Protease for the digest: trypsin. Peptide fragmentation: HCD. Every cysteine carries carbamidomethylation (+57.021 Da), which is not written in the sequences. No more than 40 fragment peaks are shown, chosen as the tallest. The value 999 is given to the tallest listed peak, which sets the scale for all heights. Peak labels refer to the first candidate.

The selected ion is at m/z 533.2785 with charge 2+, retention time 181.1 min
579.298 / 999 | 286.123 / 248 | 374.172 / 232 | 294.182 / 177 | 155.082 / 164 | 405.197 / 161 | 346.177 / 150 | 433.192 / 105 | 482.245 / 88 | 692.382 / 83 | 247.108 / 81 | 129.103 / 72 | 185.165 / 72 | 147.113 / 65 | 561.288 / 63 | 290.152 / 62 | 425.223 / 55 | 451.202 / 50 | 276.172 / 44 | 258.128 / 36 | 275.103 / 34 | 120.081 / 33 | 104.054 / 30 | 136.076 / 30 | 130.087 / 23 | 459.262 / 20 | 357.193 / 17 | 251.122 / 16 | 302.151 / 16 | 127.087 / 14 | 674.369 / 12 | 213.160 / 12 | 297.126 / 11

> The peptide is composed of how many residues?
9 residues.

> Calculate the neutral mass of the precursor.
Mass (neutral) 1064.542 Da, computed as (m/z − 1.00728) × 2.

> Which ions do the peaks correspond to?
147.113 [y1 +K], 294.182 [y2 +F], 425.223 [y3 +M], 482.245 [y4 +G], 579.298 [y5 +P], 290.152 [y5++], 692.382 [y6 +I], 275.103 [b2 +[Gln->pyro-Glu]-QY], 374.172 [b3 +V], 129.103 [y1-H2O], 130.087 [y1-NH3], 276.172 [y2-H2O], 247.108 [a2], 346.177 [a3], 127.087 [int(PG-CO)], 155.082 [int(PG)], 185.165 [int(VI-CO)], 213.160 [int(VI)], 286.123 [int(PGM)], 433.192 [int(PGMF)], 104.054 [imm M], 120.081 [imm F], 136.076 [imm Y]

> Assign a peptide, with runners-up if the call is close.
[Gln->pyro-Glu]-QYVIPGMFK, probability 0.99

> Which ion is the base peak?
At m/z 579.298: y5, corresponding to the last 5 residues (PGMFK), charge 1+.

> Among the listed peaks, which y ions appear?
y1, y2, y3, y4, y5 and y6.

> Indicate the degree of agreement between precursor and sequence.
Error +5.6 ppm vs. calculated m/z 533.2755.